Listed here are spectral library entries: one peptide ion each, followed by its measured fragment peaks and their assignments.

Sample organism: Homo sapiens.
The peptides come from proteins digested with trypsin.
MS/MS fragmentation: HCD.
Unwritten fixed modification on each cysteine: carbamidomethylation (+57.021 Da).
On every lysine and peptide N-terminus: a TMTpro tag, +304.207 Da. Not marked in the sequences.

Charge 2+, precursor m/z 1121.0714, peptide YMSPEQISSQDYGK
(136.075 0.034) [immonium Y]  (227.103 0.045) [int PE]  (227.748 0.076)  (230.172 0.248)  (232.178 0.090)  (233.181 0.161)  (241.082 0.033)  (305.216 0.370) [whole tag]
(355.161 0.247) [int PEQ]  (388.290 0.089)  (440.248 0.036)  (440.284 0.355) [a1]  (442.193 0.074) [int SPEQ]  (451.321 0.348) [y1]  (468.245 0.054) [int PEQI]  (468.279 0.990) [b1]
(508.342 0.564) [y2]  (555.276 0.065) [int PEQIS]  (566.346 0.032)  (571.324 0.152) [a2]  (599.319 0.830) [b2]  (653.380 0.052)  (656.343 0.046) [y9-18^2]  (658.357 0.172) [a3]
(668.339 0.127) [b3-18]  (671.405 0.744) [y3]  (685.349 0.054)  (686.351 1.000) [b3]  (786.433 0.297) [y4]  (884.456 0.088) [a5]  (885.394 0.074)  (897.461 0.062) [y5-17]
(912.446 0.285) [b5]  (914.493 0.172) [y5]  (927.419 0.036)  (929.480 0.105)  (932.439 0.037)  (1001.524 0.283) [y6]  (1012.513 0.171) [a6]  (1040.504 0.528) [b6]
(1070.546 0.053) [y7-18]  (1088.556 0.639) [y7]  (1112.062 0.081) [prec-18^2]  (1125.597 0.064) [a7]  (1153.587 0.274) [b7]  (1201.640 0.214) [y8]  (1240.622 0.131) [b8]  (1312.676 0.084) [y9-17]
(1327.651 0.056) [b9]  (1329.697 0.075) [y9]  (1394.670 0.035)  (1395.646 0.038)  (1437.694 0.038) [b10-18]  (1455.712 0.037) [b10]  (1458.739 0.036) [y10]  (1538.776 0.051) [y11-17]
(1555.795 0.251) [y11]  (1570.733 0.156) [b11]  (1642.818 0.088) [y12]  (1733.809 0.039) [b12]  (1773.862 0.062) [y13]  (1936.927 0.042)  (2063.985 0.045)  (2080.007 0.116)
Estimated confidence: 99%

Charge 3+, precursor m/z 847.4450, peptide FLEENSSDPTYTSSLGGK
(110.071 0.169)  (120.081 0.284) [immonium F]  (136.076 0.518) [immonium Y]  (171.113 0.175)  (175.119 0.137)  (181.097 0.311)  (199.108 0.182)  (227.754 0.075)
(230.171 0.237)  (233.182 0.105)  (265.118 0.075)  (296.124 0.109)  (305.216 0.320) [whole tag]  (344.160 0.062)  (388.289 0.149)  (390.306 0.068)
(406.264 0.164)  (418.300 0.164)  (445.208 0.071)  (451.321 0.477) [y1]  (452.284 0.221) [b1]  (463.217 0.074) [int PTYT]  (508.343 0.326) [y2]  (513.771 0.068)
(517.367 0.114)  (535.307 0.227)  (548.372 0.078)  (565.365 1.000) [b2]  (596.785 0.088)  (620.399 0.061)  (648.391 0.226)  (678.450 0.147) [y4]
(694.411 0.279) [b3]  (701.443 0.062)  (702.446 0.067)  (705.366 0.120)  (765.483 0.123) [y5]  (779.432 0.089)  (823.452 0.179) [b4]  (824.454 0.244)
(830.449 0.082)  (831.455 0.126)  (839.478 0.080)  (849.463 0.364)  (852.511 0.096) [y6]  (853.516 0.128)  (937.496 0.118) [b5]  (938.499 0.170)
(953.560 0.087) [y7]  (955.562 0.078)  (1016.591 0.106)  (1017.601 0.161)  (1025.533 0.090)  (1112.569 0.100)  (1209.573 0.069)  (1210.570 0.099)
(1226.587 0.254) [b8]  (1227.588 0.575)  (1290.708 0.095)  (1408.680 0.077)  (1425.688 0.062)  (1535.859 0.071)  (1539.849 0.063)  (1540.855 0.091)
Estimated confidence: 90%